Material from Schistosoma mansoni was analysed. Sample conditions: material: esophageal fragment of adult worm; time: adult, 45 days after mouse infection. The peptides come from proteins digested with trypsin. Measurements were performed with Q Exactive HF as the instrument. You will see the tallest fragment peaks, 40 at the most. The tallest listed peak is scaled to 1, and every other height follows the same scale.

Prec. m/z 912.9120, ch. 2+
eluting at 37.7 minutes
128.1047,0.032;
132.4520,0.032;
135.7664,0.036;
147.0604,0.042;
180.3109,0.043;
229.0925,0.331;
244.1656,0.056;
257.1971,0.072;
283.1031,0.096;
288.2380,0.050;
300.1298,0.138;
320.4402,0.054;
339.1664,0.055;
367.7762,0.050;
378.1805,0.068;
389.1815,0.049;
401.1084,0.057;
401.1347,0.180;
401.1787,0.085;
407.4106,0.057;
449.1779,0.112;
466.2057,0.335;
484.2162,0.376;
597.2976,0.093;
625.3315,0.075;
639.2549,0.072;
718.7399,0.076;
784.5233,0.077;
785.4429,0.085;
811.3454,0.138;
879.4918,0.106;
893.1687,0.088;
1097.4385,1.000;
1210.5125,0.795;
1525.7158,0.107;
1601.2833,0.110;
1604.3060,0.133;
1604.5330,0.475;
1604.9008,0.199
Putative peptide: [Carbamidomethyl]-NGATTIIGGGDTATC[Carbamidomethyl]C[Carbamidomethyl]AK - low, 40%
Fragment annotation: {"229.0925": "b2", "283.1031": "b3-NH3", "300.1298": "b3", "378.1805": "y3", "401.1787": "b4", "484.2162": "b5-H2O", "597.2976": "b6-H2O", "639.2549": "y5", "811.3454": "y7", "1097.4385": "y11", "1210.5125": "y12", "1525.7158": "y15"}